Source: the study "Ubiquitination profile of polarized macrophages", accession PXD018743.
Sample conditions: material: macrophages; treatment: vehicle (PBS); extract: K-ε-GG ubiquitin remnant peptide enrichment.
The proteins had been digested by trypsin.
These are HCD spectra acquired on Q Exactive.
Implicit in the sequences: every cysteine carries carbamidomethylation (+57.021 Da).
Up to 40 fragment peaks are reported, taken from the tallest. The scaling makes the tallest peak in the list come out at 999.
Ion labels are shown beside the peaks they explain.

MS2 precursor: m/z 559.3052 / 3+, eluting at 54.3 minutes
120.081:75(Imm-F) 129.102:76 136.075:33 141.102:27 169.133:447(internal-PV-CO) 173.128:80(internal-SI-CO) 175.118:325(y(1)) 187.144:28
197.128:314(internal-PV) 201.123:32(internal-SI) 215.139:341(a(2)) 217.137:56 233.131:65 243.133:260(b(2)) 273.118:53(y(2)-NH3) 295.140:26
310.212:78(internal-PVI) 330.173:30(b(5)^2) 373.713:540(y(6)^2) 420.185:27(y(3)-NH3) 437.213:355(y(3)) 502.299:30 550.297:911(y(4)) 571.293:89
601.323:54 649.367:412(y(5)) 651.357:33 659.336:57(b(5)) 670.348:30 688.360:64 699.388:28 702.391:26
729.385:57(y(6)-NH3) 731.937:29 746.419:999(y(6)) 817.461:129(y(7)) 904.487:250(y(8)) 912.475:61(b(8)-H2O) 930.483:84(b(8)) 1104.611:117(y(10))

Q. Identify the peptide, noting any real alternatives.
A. IESK[GG]SISAPVIFDR
Probability: 99%

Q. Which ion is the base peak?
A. The peak at m/z 746.419 is the ion y(6), which here means the last 6 residues (PVIFDR), charge 1+.

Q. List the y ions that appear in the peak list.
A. y1, y3, y4, y5, y6, y7, y8 and y10.